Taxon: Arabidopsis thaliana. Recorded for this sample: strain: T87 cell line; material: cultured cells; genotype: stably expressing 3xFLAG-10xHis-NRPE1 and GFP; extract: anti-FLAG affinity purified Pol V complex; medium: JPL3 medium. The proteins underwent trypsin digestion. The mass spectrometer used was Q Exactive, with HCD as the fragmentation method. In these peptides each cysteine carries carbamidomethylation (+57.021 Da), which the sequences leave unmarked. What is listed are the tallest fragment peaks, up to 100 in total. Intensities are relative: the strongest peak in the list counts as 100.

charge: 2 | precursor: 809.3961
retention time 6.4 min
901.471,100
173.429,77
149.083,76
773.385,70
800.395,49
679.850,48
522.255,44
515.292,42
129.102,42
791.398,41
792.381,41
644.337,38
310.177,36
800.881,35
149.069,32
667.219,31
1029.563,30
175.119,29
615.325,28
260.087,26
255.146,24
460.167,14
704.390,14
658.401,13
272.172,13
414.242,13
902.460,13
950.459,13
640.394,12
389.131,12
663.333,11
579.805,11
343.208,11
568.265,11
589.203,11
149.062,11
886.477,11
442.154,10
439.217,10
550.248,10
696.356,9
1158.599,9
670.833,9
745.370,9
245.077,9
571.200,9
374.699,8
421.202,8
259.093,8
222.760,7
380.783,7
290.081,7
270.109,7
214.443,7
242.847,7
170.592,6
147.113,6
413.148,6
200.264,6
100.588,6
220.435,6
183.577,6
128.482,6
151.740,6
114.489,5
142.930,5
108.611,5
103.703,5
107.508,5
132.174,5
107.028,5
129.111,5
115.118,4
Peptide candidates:
1) SGDEAEKKEETAAPR [99%]
Elemental formula: C65H108N20O28; Mass error: +8.3 ppm; Explained intensity: 48%; Cleavages seen: 12 of 14; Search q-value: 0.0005; Observed mass: 1616.778 Da; Order not shown by the fragments: S1-D3
Peak identities: 175.119 y1, 245.077 int(DE), 255.146 y2-NH3, 259.093 int(EE), 260.087 b3, 272.172 y2, 343.208 y3, 389.131 b4, 414.242 y4, 442.154 b5-H2O, 460.167 b5, 515.292 y5, 571.200 b6-H2O, 579.805 y10²⁺, 589.203 b6, 615.325 y11²⁺, 644.337 y6, 670.833 y12-H2O²⁺, 679.850 y12²⁺, 773.385 y7, 800.395 precursor-H2O²⁺, 800.881 precursor-NH3²⁺, 901.471 y8, 1029.563 y9, 1158.599 y10